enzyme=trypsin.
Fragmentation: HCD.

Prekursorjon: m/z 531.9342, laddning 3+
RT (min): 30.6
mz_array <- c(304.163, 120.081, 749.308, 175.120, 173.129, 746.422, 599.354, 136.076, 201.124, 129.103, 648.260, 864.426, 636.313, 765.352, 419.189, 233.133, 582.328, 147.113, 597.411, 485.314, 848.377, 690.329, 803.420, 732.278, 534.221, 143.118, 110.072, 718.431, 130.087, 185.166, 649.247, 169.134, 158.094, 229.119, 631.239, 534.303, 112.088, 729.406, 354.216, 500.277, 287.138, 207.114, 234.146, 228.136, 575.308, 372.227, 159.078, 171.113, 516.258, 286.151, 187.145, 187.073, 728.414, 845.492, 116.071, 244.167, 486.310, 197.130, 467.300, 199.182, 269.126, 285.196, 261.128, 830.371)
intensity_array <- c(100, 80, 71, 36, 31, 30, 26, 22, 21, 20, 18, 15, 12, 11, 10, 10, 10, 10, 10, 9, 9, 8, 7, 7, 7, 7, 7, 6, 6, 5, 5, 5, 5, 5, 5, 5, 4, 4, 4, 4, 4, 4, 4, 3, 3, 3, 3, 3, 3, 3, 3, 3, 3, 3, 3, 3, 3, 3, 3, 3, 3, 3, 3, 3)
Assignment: KGVSINFVTNDDER - 99%
Formula: C67H108N20O25 | Theoretical neutral mass: 1592.7794 Da | Precursor error: +0.8 ppm | Explained intensity: 70% | Precursor neutral mass: 1592.781 Da | Order not shown by the fragments: K1-V3
Fragment ions: 112.09 [imm R-NH3]; 120.08 [imm F]; 158.09 [y1-NH3]; 173.13 [SI-CO internal]; 175.12 [y1]; 201.12 [SI internal]; 228.14 [IN internal]; 285.20 [b3]; 286.15 [y2-H2O]; 287.14 [y2-NH3]; 304.16 [y2]; 354.22 [b4-H2O]; 372.23 [b4]; 419.19 [y3]; 467.30 [b5-H2O]; 485.31 [b5]; 534.22 [y4]; 582.33 [b6-NH3]; 599.35 [b6]; 631.24 [y5-NH3]; 648.26 [y5]; 718.43 [a7]; 728.41 [b7-H2O]; 732.28 [y6-NH3]; 746.42 [b7]; 749.31 [y6]; 830.37 [y7-H2O]; 845.49 [b8]; 848.38 [y7]